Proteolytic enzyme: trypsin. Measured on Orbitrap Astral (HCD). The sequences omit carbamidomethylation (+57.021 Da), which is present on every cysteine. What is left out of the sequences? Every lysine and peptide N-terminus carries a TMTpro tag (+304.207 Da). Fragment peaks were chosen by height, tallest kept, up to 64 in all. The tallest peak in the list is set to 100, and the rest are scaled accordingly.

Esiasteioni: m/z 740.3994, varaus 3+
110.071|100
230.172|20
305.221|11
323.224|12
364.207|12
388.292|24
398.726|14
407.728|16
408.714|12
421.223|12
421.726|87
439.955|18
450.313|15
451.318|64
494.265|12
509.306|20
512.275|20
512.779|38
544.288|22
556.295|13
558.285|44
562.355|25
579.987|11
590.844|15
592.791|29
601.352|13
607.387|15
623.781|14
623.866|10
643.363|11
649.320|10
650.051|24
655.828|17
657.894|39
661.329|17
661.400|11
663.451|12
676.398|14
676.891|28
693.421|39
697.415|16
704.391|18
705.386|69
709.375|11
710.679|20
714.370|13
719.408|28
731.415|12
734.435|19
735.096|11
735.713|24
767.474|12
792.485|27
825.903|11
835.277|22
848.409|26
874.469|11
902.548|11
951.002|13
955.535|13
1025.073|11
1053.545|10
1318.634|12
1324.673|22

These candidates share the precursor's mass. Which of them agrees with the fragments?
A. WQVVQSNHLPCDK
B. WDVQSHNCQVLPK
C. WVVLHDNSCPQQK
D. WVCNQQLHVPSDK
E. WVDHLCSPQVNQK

The peptide is WVDHLCSPQVNQK (E). Compare the matched b and y ions: 1 for A, 2 for B, 1 for C, 1 for D and 9 for E.

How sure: very strong, 99%
Interpreted peaks:
  110.071 H immonium
  421.726 b4 2+
  451.318 y1
  509.306 y6 2+
  558.285 b6 2+
  562.355 y2-NH3
  592.791 b7-H2O 2+
  676.398 y3-NH3
  693.421 y3
  705.386 b3
  714.370 b9 2+
  792.485 y4
  955.535 b5